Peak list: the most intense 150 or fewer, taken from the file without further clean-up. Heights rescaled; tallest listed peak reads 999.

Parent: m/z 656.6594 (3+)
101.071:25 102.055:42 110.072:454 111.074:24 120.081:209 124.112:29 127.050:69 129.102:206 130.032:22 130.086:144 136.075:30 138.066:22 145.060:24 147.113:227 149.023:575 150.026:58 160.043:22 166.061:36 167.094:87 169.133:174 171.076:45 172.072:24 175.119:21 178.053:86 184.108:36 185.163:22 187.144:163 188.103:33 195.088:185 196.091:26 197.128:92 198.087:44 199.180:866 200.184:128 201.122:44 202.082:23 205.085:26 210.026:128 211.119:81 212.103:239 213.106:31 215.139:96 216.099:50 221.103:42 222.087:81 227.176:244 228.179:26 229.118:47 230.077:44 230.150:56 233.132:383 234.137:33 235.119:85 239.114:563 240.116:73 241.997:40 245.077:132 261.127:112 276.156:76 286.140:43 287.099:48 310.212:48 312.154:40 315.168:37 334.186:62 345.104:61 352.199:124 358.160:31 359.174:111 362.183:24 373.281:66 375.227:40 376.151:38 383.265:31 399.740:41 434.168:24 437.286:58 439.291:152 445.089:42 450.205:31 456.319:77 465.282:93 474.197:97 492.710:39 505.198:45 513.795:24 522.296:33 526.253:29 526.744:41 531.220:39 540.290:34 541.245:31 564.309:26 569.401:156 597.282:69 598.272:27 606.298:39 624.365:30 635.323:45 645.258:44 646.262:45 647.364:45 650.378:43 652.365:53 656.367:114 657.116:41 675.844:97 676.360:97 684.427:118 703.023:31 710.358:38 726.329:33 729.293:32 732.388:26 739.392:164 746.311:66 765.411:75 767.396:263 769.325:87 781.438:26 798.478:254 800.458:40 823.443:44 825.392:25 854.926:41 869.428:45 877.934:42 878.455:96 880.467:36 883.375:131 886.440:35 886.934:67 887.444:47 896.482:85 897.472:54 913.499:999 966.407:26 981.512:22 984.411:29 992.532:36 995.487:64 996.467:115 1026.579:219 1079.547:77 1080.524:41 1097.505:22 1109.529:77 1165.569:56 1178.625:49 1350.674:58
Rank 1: M(+15.99)LDEIGDVSNIDKFVEK (probable, 90%)
Modified residues: oxidation on M1; Formula: C85H138N20O31S; Error: +0.3 ppm; Share of listed intensity explained: 16%; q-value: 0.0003; Measured neutral mass: 1966.956 Da; Order not fixed by the main ion series: M1-L2, G6-D7, N10-I11
Assignments: 102.055 -> immonium E | 120.081 -> immonium F | 129.102 -> y1-H2O | 130.086 -> y1-NH3 | 147.113 -> y1 | 197.128 -> b2-CH4SO | 233.132 -> a2 | 234.137 -> a2 iso1 | 261.127 -> b2 | 276.156 -> y2 | 312.154 -> b3-CH4SO | 375.227 -> y3 | 376.151 -> b3 | 505.198 -> b4 | 522.296 -> y4 | 540.290 -> y9 2+ | 635.323 -> precursor-CH4SO 3+ | 650.378 -> y5 | 675.844 -> y12 2+ | 726.329 -> b7-CH4SO | 732.388 -> y13 2+ | 765.411 -> y6 | 825.392 -> b8-CH4SO | 992.532 -> y8 | 1178.625 -> y10 | 1350.674 -> y12

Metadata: Enzyme: trypsin. Acquired on Orbitrap Fusion. These are deconvoluted peaks, so an ion of higher charge, the precursor included, can appear at its 1+ m/z.